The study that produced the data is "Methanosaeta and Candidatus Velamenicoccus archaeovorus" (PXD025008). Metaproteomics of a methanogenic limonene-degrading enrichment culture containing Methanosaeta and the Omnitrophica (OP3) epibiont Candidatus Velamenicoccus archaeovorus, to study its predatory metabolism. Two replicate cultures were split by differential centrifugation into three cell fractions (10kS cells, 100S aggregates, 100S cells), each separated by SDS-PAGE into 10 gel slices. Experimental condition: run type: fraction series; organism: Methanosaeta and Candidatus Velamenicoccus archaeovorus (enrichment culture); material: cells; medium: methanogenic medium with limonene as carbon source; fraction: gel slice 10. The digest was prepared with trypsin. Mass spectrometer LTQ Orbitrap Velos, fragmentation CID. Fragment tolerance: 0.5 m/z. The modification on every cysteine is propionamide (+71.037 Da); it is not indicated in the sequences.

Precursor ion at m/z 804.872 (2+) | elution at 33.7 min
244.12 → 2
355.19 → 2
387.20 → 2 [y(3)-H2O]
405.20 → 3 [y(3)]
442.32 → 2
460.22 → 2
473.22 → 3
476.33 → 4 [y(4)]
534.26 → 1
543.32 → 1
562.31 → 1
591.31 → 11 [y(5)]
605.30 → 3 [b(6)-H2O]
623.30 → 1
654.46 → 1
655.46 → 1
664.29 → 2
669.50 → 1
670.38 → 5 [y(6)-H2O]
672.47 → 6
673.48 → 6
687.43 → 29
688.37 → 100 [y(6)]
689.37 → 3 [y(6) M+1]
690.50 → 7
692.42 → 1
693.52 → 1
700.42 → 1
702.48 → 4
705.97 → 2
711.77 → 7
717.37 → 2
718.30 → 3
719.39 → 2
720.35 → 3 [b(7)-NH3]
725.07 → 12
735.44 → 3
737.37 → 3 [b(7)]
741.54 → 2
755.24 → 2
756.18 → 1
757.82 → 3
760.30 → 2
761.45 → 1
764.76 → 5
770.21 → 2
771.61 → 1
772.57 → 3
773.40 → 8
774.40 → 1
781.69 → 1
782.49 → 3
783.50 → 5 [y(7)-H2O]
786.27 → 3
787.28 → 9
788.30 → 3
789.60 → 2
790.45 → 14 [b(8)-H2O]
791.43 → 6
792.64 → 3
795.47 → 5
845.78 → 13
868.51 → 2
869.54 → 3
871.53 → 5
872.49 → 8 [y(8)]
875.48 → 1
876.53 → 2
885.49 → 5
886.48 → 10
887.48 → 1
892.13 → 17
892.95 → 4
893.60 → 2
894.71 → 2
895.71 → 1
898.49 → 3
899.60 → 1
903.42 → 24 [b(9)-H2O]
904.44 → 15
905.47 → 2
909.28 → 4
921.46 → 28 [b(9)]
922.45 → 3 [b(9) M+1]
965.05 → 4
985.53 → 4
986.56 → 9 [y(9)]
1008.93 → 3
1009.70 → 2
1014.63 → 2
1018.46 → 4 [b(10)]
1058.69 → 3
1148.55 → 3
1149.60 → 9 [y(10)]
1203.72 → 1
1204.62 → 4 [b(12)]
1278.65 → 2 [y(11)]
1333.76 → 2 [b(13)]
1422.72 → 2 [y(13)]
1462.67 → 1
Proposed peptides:
  SVGSEYNALPN(+0.98)AEEK, firm
Calculated mass: 1607.7315 Da
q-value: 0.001